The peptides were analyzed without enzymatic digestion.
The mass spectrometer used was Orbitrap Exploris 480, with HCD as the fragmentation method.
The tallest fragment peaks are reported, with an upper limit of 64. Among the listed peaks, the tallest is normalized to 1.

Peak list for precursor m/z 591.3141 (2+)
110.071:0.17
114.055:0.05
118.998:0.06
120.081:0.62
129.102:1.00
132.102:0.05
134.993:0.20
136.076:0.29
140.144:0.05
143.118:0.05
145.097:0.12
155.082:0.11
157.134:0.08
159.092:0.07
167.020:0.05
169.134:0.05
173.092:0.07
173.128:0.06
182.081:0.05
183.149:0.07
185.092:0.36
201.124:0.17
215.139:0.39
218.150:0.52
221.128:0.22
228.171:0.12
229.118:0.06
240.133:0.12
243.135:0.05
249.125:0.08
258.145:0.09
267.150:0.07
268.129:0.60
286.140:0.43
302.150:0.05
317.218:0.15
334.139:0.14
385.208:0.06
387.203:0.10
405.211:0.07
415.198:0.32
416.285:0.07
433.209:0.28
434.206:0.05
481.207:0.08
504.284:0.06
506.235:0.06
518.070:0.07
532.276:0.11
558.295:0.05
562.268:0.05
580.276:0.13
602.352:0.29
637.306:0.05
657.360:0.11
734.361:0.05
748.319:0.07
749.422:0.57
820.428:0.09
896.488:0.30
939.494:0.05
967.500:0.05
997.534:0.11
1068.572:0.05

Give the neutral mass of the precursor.
It is 1180.614 Da, since (m/z − 1.00728) × 2 gives that value.

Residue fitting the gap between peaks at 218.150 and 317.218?
Difference 99.068, in line with valine (V) (residue mass 99.068).

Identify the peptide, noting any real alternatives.
1) [Acetyl]-AATFFGEVVKA (0.99)

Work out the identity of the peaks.
114.055 [b1], 120.081 [immonium F], 145.097 [int(AT-CO)], 155.082 [int(AT-H2O)], 173.092 [int(AT)], 185.092 [b2], 201.124 [y2-NH3], 218.150 [y2], 221.128 [int(TF-CO)], 228.171 [int(VK)], 229.118 [int(EV)], 249.125 [int(TF)], 258.145 [a3], 268.129 [b3-H2O], 286.140 [b3], 317.218 [y3], 334.139 [int(FGE)], 385.208 [int(GEVV)], 405.211 [a4], 415.198 [b4-H2O], 416.285 [y4], 433.209 [b4], 481.207 [int(FFGE)], 562.268 [b5-H2O], 580.276 [b5], 602.352 [y6], 749.422 [y7], 896.488 [y8], 997.534 [y9], 1068.572 [y10]

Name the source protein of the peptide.
Proteasome assembly chaperone 1 (PSMG1, O95456, Homo sapiens), residues 2 to 12.

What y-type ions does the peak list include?
y2, y3, y4, y6, y7, y8, y9 and y10.

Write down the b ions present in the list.
b1, b2, b3, b4 and b5.

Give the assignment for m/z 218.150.
The ion y2 gives the peak at m/z 218.150; it corresponds to the last 2 residues (KA), charge 1+.